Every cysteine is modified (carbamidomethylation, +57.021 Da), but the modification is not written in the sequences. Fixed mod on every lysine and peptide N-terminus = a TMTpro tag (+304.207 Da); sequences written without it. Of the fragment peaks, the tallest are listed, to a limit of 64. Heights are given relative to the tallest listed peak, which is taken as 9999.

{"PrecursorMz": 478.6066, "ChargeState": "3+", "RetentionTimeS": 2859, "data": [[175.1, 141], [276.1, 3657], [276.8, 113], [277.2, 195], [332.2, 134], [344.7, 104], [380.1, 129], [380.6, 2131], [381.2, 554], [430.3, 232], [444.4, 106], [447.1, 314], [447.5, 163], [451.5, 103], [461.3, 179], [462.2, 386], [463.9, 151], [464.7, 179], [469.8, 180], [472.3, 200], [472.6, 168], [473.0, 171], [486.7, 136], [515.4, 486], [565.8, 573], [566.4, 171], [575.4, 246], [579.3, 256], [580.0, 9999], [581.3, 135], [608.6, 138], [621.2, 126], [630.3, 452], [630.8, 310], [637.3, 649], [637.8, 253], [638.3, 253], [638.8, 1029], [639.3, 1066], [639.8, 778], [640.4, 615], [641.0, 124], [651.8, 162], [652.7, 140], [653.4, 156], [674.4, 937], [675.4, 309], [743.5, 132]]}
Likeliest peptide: RPSDVLGETR (near certain)
Modified residues: only the fixed ones
Elemental formula: C54[13C]7H105N17[15N]2O20
Intensity explained: 63%
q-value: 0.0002
Species: Streptomyces formicae
Observed mass: 1432.798 Da
Residues the ladder does not order: R1-D4
Peaks accounted for:
m/z 276.1: y2
m/z 380.6: b4^2+
m/z 462.2: y4
m/z 515.4: b7^2+
m/z 575.4: y5
m/z 580.0: b8^2+
m/z 630.3: b9^2+
m/z 674.4: y6
m/z 675.4: y6 isotope

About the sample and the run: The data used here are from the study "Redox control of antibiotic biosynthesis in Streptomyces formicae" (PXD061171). The sample analysed here came from Streptomyces formicae. Experimental condition: material: whole-cell biomass; medium: SFM agar; time: 5 days growth. Cleaved with trypsin. Fragment spectra were generated by CID and measured on Orbitrap Eclipse. MS2 resolution: low (0.5 m/z tolerance).